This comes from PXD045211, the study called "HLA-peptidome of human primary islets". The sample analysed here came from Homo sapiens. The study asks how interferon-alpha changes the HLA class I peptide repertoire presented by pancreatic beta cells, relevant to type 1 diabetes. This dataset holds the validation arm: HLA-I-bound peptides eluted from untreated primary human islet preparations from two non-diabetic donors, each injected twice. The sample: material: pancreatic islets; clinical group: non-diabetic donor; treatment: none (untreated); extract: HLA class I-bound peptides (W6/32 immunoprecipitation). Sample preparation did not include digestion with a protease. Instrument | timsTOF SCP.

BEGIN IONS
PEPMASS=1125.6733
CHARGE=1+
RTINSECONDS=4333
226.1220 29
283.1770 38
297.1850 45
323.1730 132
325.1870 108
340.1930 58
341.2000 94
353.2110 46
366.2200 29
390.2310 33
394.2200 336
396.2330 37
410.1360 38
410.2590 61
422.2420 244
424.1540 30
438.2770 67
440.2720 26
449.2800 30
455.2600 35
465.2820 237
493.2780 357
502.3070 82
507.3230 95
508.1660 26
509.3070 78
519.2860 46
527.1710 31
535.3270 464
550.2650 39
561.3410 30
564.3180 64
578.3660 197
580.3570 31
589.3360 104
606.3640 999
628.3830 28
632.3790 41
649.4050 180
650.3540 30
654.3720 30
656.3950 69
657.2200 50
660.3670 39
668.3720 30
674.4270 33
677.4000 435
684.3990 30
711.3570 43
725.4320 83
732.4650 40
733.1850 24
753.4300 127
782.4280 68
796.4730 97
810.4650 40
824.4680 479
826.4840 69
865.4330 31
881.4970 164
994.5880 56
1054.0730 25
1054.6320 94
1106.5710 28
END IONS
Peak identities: 226.1220 -> internal PQ, 323.1730 -> internal PPQ, 325.1870 -> internal PQV, 422.2420 -> internal PPQV, 438.2770 -> internal PQVL, 449.2800 -> y4, 465.2820 -> a5, 493.2780 -> b5, 509.3070 -> internal PQVLA, 535.3270 -> internal PPQVL, 578.3660 -> a6, 589.3360 -> b6-NH3, 606.3640 -> b6, 649.4050 -> a7, 660.3670 -> b7-NH3, 677.4000 -> b7, 732.4650 -> y7, 796.4730 -> a8, 824.4680 -> b8, 881.4970 -> b9, 994.5880 -> b10, 1054.6320 -> y10
Peptide matches:
  APPQVLAFGLL [confident, 99%]
Modified residues: none; Mass error: +5.9 ppm; Intensity explained: 68%; Backbone bonds with an ion: 8 of 10; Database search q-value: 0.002; Protein match: Epithelial cell adhesion molecule (EPCAM, P16422)